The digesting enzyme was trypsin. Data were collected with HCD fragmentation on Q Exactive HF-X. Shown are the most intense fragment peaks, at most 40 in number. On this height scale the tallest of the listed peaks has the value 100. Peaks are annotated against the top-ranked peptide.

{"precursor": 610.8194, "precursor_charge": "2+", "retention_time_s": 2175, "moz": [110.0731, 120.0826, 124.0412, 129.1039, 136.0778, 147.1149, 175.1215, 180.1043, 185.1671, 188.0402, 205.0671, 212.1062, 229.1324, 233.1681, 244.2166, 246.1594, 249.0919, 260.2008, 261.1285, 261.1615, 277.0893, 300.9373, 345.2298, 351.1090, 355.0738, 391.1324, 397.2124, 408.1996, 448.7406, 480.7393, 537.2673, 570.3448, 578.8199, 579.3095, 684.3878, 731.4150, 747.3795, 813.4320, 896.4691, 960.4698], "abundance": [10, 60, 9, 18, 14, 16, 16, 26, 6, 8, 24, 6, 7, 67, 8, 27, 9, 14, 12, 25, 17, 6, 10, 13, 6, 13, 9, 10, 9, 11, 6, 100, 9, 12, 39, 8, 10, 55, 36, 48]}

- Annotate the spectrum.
  y(1) 175.1215
y(2) 246.1594
y(3) 345.2298
y(5) 570.3448
y(6) 684.3878
y(7) 813.4320
y(8) 960.4698
y(8)^2+ 480.7393
b(2) 261.1615
b(3) 408.1996
y(2)-17 229.1324
y(8)-64 896.4691
y(8)-64^2+ 448.7406
a(2) 233.1681
prec-64^2+ 578.8199
int(NP) 212.1062
int(M(ox)E-28) 249.0919
int(LM(ox)) 261.1285
int(M(ox)E) 277.0893
int(M(ox)EN) 391.1324
Imm-F 120.0826

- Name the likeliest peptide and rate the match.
  1) FLM(ox)ENPQVAR (near certain)

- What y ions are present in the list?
  y1, y2, y3, y5, y6, y7 and y8.

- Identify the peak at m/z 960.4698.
  m/z 960.4698 is assigned as y(8), that is, the last 8 residues (MENPQVAR), charge 1+.

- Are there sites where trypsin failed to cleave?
  Missed cleavages: none.